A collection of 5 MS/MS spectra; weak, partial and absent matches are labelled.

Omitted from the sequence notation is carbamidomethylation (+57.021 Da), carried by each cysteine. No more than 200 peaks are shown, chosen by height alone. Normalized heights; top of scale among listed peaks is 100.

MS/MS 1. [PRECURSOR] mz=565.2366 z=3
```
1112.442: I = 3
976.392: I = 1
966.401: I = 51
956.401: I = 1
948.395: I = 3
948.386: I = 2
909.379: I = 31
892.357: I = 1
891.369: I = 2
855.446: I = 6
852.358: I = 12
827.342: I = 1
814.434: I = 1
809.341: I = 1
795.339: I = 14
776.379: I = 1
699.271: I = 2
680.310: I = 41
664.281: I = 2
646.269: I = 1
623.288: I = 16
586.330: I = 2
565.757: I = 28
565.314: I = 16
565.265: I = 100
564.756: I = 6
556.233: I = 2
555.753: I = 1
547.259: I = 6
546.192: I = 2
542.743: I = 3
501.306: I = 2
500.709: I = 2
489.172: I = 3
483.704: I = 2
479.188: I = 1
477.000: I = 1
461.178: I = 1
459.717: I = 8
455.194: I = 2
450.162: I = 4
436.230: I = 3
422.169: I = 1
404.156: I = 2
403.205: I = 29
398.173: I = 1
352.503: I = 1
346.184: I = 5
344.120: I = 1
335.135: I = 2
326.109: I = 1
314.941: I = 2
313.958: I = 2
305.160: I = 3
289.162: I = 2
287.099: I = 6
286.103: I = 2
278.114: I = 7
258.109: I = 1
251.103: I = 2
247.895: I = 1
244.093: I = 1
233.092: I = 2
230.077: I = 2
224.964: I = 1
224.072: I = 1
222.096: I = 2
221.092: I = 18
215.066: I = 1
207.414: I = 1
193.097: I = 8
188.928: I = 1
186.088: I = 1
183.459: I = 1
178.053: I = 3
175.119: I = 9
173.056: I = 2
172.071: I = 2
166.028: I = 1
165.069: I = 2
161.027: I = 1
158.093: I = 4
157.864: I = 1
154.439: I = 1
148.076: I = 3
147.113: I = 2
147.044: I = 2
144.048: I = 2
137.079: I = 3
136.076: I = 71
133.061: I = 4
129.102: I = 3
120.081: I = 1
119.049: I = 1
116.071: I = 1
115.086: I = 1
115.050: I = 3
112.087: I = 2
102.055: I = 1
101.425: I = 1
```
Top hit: YGSGGGGYGSGGGGYGGGGGR
P(correct): 98%
PTMs: none | Chemical formula: C69H96N24O27 | Precursor mass error: +0.2 ppm | From protein: Glycine-rich protein 2-like (LOC104244975, A0A1U7Y3Y3) | Measured neutral mass: 1692.688 Da
Peak annotations: imm Y = 136.076; y8 = 680.310; y5 = 403.205; b2 = 221.092; y7 = 623.288; y1 = 175.119; a2 = 193.097; internal GGY = 278.114; y4 = 346.184; y1-17 = 158.093; imm Y 13C = 137.079; internal GG = 115.050; internal GGGY = 335.135; y3 = 289.162; b5-18 = 404.156; internal GGG = 172.071; b2 13C = 222.096; imm R-17 = 112.087; b8 = 699.271; b5 = 422.169; b6 = 479.188; b6-18 = 461.178

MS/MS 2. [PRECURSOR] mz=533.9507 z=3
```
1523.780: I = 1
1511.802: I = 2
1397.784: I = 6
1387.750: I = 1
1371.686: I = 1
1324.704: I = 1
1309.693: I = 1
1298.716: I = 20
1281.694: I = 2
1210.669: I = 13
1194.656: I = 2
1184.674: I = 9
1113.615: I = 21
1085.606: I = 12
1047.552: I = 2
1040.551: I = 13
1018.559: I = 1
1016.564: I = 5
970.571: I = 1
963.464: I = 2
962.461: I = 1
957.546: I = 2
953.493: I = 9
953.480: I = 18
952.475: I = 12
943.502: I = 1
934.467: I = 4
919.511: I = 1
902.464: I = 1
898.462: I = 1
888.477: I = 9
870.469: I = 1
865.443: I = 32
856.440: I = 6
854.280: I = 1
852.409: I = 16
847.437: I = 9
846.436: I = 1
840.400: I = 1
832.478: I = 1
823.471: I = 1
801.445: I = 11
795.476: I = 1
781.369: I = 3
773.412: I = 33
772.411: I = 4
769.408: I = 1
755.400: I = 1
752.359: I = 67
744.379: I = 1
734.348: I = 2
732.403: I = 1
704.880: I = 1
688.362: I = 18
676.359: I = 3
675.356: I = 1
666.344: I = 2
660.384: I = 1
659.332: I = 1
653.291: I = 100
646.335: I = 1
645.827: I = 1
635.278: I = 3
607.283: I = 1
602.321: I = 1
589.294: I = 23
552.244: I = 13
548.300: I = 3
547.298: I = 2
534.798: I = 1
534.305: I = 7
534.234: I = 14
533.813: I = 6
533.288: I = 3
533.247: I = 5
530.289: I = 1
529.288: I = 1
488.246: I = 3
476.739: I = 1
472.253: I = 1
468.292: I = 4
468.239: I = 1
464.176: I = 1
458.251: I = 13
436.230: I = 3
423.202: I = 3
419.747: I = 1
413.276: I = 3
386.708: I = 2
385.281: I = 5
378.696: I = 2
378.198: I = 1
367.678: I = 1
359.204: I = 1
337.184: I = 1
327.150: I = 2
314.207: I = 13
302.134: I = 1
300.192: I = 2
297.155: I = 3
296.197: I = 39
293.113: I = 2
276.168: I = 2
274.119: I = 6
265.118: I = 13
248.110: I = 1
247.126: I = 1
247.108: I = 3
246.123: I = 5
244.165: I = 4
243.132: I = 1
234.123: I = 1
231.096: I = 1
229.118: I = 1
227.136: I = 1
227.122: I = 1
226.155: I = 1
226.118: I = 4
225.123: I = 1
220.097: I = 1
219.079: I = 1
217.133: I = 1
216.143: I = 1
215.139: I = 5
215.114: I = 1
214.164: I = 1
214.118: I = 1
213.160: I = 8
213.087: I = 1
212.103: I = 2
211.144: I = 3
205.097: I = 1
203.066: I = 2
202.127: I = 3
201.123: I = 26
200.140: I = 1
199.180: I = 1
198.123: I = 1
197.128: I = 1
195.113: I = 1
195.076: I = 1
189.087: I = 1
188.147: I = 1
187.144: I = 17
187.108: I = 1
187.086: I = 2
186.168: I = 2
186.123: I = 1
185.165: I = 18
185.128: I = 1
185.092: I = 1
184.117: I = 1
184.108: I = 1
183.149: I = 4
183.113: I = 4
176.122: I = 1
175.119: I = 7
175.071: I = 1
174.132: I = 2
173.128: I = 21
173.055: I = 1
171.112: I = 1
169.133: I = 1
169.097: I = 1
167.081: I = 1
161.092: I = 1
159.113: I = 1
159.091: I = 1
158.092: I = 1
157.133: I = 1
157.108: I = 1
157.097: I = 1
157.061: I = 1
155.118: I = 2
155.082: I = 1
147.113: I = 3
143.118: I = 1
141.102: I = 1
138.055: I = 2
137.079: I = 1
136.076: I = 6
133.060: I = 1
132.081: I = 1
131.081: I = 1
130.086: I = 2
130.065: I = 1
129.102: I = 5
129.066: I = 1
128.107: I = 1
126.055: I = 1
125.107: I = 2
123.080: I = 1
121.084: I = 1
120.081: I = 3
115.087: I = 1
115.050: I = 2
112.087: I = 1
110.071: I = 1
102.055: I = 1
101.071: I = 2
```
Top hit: unidentified
Measured neutral mass: 1598.830 Da

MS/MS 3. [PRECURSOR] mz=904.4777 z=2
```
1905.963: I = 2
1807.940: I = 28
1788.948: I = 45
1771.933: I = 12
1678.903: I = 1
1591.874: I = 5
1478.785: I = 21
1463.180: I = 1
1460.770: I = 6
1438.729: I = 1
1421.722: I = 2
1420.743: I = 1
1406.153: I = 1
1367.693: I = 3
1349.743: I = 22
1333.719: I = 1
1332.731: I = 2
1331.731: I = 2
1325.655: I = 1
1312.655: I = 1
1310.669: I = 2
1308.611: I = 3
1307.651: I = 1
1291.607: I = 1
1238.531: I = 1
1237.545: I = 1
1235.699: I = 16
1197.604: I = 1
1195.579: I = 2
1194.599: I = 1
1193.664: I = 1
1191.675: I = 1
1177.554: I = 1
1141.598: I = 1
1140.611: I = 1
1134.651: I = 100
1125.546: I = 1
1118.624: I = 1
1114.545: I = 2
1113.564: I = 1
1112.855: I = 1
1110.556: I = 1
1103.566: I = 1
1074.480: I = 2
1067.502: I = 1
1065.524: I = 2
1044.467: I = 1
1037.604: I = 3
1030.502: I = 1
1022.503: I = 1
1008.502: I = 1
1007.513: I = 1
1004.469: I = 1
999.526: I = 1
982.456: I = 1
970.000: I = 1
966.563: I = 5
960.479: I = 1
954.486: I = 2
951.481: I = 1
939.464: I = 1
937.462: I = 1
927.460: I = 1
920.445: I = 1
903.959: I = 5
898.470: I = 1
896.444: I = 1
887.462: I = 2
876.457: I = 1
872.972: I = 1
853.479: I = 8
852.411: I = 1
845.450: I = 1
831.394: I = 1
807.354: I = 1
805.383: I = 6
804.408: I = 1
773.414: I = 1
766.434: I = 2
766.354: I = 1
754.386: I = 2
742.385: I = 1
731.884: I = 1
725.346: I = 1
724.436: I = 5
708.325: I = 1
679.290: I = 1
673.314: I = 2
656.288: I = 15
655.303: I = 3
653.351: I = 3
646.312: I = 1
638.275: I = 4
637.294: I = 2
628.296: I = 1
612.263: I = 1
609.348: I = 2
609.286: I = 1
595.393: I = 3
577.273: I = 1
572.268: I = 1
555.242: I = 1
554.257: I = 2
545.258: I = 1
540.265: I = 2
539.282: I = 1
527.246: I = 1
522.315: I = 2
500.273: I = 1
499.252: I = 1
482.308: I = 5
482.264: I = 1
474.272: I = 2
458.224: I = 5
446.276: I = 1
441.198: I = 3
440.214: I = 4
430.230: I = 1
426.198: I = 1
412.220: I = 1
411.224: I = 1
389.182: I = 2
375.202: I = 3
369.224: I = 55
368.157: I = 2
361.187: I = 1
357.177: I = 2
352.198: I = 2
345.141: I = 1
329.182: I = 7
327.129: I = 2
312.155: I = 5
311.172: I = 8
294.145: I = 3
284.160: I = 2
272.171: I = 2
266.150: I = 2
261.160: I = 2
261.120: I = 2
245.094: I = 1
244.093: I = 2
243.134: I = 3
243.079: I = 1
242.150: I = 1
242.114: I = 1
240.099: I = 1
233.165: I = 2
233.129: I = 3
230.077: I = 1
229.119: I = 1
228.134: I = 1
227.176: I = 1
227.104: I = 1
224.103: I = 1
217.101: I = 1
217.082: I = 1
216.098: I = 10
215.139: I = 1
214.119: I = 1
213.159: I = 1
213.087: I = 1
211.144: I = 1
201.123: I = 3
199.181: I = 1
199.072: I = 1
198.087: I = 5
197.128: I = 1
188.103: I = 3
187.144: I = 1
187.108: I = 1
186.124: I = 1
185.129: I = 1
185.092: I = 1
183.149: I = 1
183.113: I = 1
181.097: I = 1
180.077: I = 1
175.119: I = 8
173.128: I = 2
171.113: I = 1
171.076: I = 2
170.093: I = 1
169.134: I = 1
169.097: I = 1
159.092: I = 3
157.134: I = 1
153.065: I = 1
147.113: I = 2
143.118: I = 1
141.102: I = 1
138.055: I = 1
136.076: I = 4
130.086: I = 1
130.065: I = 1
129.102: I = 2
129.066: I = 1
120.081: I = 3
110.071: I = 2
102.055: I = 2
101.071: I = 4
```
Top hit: QSIENTPALEELLPPR via the M+1 peak
P(correct): 90%
PTMs: none | Chemical formula: C79H131N21O27 | Measured neutral mass: 1806.941 Da (M+1 peak)
Peak annotations: y10 = 1134.651; y3 = 369.224; y12 = 1349.743; y13 = 1478.785; y11 = 1235.699; b6-17 = 656.288; b2 = 216.098; b3-18 = 311.172; y7 = 853.479; y1 = 175.119; b3 = 329.182; y13-18 = 1460.770; b2-18 = 198.087; y4 = 482.308; b4 = 458.224; y6 = 724.436; y14 = 1591.874; y8 = 966.563; b3-17 = 312.155; b4-18 = 440.214; a1 = 101.071; internal PALEEL = 653.351; b6-18 = 655.303; y9 = 1037.604; internal SI = 201.123; b4-17 = 441.198; internal IE = 243.134; a2 = 188.103; y5 = 595.393; internal EN = 244.093; internal PALEE = 540.265; y2 = 272.171; internal SI-28 = 173.128; internal ENT-18 = 327.129; y12-18 13C = 1332.731; b6 = 673.314; imm E = 102.055; b10-18 = 1065.524; y3-17 = 352.198; y11-18^2 = 609.348; y12-18 = 1331.731; internal IEN = 357.177; b9 = 954.486; b13-17 = 1421.722; b5-18 = 554.257; b12 = 1325.655; internal ENT = 345.141; b5-17 = 555.242; y15 = 1678.903; internal LP-28 = 183.149; b5 = 572.268; internal PALE = 411.224; internal IE-28 = 215.139; internal AL-28 = 157.134; internal PA-28 = 141.102; internal PA = 169.097; b2-17 = 199.072; b13-18 = 1420.743; b9-17 = 937.462; b12-18 = 1307.651; a4 = 430.230; internal LL = 227.176; b2 13C = 217.101; internal EN 13C = 245.094; internal SI-18 = 183.113; internal AL = 185.129; internal LL-28 = 199.181; internal LP = 211.144

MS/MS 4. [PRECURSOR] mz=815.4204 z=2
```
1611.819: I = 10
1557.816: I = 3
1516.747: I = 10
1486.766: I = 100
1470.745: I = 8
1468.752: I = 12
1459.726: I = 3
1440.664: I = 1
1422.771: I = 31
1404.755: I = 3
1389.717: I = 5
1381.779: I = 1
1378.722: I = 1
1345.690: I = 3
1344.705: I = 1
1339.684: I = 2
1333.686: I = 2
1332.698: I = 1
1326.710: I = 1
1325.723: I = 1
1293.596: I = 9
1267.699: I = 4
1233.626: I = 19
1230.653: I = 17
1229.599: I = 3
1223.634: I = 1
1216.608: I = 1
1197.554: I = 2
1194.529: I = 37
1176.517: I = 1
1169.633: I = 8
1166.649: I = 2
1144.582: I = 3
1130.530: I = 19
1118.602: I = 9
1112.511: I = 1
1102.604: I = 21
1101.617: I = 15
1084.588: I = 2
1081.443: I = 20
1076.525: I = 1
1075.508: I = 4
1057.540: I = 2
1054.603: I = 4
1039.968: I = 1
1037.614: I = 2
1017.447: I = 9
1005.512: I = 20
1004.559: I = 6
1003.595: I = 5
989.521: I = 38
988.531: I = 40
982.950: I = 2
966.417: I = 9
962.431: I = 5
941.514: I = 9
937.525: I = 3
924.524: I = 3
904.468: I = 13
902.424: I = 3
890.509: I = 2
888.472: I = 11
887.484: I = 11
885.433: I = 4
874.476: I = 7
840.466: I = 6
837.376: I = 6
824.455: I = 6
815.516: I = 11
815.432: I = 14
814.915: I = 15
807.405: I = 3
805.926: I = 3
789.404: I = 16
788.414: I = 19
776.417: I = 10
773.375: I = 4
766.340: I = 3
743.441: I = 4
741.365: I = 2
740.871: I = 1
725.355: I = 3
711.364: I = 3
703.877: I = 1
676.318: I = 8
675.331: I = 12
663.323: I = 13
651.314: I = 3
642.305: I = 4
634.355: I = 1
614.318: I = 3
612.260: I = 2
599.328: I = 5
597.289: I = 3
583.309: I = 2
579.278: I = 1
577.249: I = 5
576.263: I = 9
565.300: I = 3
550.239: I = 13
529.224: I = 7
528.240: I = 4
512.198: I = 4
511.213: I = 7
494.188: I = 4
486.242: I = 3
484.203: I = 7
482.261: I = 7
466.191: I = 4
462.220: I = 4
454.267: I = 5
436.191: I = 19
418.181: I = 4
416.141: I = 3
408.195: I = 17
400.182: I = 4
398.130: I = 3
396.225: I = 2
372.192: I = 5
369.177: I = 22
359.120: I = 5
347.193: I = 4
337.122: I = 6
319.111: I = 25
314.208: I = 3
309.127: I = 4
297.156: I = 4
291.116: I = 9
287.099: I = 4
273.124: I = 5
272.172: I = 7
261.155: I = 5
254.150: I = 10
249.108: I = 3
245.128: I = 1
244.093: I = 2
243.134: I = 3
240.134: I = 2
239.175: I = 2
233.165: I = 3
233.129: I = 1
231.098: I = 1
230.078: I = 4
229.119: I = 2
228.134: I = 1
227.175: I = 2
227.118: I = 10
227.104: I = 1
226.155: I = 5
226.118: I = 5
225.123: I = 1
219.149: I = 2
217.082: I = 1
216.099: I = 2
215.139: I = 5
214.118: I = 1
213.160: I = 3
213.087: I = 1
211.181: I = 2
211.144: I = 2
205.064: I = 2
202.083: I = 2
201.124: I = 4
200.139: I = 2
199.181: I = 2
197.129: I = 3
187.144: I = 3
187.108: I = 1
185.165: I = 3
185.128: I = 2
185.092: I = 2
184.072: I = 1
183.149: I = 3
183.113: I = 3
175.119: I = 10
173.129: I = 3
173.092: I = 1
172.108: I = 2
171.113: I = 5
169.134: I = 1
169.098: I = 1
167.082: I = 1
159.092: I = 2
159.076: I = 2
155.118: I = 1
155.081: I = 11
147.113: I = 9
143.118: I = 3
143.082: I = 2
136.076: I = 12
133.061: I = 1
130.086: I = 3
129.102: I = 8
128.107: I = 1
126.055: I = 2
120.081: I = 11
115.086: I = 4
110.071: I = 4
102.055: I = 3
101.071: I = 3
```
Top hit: IGNN(+0.98)EITVLVNDAEK
P(correct): 70%
Other candidates: IGN(+0.98)NEITVLVNDAEK (30%)
From protein: ATP synthase epsilon chain, chloroplastic (atpE, Q3C1J6) | Measured neutral mass: 1628.826 Da
Peak annotations for the leading candidate: y9 = 988.531; y7 = 788.414; y11 = 1230.653; y10 = 1101.617; y6 = 675.331; y8 = 887.484; y14 = 1516.747; y1 = 147.113; y5 = 576.263; y1-18 = 129.102; b5 = 529.224; b5-18 = 511.213; b2 = 171.113; y4 = 462.220; b5-17 = 512.198; b6 = 642.305; b4 = 400.182; y3 = 347.193; y12 = 1345.690; a6 = 614.318; y1-17 = 130.086; y13 = 1459.726; a2 = 143.118; imm E = 102.055; y10-17 = 1084.588

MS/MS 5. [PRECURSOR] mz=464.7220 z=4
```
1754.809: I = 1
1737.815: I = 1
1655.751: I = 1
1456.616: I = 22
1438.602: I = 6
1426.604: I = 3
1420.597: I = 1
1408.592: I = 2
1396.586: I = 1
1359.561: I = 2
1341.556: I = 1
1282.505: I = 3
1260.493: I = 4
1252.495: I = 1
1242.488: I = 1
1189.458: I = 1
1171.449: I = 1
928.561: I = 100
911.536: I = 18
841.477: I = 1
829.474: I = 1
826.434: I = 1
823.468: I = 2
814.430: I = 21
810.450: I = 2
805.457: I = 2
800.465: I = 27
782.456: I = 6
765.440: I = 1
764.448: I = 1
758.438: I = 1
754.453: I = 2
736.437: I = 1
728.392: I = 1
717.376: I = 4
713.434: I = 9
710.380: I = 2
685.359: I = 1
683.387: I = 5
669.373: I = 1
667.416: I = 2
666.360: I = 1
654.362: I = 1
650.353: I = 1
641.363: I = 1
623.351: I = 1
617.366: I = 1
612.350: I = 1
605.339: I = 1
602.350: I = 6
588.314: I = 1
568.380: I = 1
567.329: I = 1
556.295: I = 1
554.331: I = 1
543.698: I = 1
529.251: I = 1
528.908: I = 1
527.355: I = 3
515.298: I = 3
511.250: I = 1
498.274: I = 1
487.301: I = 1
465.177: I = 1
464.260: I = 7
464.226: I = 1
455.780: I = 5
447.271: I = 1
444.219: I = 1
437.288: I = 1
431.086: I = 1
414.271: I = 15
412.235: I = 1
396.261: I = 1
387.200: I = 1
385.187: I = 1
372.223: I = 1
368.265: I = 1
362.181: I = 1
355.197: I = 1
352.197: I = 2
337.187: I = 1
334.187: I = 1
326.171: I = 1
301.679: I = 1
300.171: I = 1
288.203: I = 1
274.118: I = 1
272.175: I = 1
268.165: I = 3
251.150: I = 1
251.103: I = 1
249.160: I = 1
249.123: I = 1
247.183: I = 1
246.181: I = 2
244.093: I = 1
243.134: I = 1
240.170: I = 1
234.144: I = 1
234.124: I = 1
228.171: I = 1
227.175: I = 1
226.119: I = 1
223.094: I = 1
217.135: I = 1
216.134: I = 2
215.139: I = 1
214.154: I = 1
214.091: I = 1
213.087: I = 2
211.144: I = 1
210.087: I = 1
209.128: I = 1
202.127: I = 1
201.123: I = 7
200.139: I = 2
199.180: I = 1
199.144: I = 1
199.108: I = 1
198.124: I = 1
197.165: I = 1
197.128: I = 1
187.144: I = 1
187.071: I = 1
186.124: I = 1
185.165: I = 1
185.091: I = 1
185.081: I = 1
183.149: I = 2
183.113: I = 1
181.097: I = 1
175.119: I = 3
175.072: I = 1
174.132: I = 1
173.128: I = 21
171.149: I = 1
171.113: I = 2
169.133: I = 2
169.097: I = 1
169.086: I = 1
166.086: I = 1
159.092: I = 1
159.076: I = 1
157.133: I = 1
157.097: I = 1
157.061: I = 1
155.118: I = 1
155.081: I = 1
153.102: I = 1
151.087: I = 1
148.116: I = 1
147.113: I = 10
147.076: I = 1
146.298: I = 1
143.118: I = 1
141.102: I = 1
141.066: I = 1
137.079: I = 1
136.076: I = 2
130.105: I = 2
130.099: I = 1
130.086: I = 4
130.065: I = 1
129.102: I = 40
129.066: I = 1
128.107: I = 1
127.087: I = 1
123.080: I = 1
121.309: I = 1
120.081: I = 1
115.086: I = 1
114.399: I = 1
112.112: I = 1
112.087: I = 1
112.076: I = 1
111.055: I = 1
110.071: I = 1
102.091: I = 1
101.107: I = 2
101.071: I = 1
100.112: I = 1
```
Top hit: TVAKPVASSSPWYGPDR and a calcium ion in place of two protons (+37.947 Da), position not fixed by the fragments
P(correct): 40%
Measured neutral mass: 1854.859 Da
Peak annotations: y13 = 1456.616; a2 = 173.128; b2 = 201.123; y13-18 = 1438.602; y11 = 1260.493; y1 = 175.119; b9-18 = 823.468; b7 = 667.416; y12 = 1359.561; imm Y = 136.076; imm K = 101.107; y10 = 1189.458; a2 13C = 174.132; y16 = 1754.809; y15 = 1655.751; b9 = 841.477; b9-18^2 = 412.235; y11-18 = 1242.488; b8-18 = 736.437; y14^3 = 528.908; y10-18 = 1171.449; b2-18 = 183.113; imm W = 159.092; y12-18 = 1341.556; b2 13C = 202.127; imm Y 13C = 137.079; b5^2 = 249.160; imm R-17 = 112.087

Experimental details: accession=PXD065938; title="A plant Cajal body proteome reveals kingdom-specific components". The biological source of the sample is Nicotiana benthamiana. The peptides result from digestion with trypsin. Peaks come from MaxQuant's processed lists, in which most multiply charged fragments are given as 1+.